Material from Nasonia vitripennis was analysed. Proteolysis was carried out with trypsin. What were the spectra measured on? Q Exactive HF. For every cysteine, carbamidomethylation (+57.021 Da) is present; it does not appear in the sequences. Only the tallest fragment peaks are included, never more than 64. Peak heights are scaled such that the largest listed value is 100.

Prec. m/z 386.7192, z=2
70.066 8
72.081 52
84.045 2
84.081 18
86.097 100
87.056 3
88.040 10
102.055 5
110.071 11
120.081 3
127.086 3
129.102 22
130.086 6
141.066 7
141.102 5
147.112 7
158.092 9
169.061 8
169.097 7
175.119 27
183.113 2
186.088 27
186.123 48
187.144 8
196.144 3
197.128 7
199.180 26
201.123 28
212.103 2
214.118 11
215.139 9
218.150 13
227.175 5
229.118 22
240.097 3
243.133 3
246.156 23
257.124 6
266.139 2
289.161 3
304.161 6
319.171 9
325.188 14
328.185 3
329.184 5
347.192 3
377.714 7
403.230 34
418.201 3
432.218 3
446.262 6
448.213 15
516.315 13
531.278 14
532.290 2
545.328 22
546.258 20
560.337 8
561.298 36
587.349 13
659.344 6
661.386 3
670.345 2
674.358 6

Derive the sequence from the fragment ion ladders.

Precursor record: m/z 386.7192 | charge 2+ | neutral mass 771.424 Da.

For the y series, read from the C-terminus and start from water plus a proton (19.018):
y1 175.119: +156.101 = R
y2 304.161: +129.042 = E
y3 403.230: +99.069 = V
y4 516.315: +113.085 = L/I
y5 587.349: +71.034 = A
Remainder from the last y ion to MH+: 185.08 = a gap (could be A + N, or G + Q, in either order)

Here is the b series, read from the N-terminus and starting from a proton (1.007):
b2 186.088: +185.081 = a gap (could be A + N, or G + Q, in either order)
b3 257.124: +71.036 = A

These steps get as far as <185.081>ALVER, leaving the gaps open. L is written for L/I.

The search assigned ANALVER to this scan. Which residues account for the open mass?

The gap of 185.081 is AN, calculated 185.080.
Whole peptide: calculated 771.424 Da, measured 771.424.

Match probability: 98%
Assignments: [(72.081, "imm(V)"), (84.045, "imm(E-H2O)"), (86.097, "imm(L/I)"), (87.056, "imm(N)"), (102.055, "imm(E)"), (158.092, "a2"), (169.061, "b2-NH3"), (175.119, "y1"), (186.088, "b2"), (240.097, "b3-NH3"), (257.124, "b3"), (304.161, "y2"), (377.714, "p-H2O^2"), (403.230, "y3"), (516.315, "y4"), (587.349, "y5")]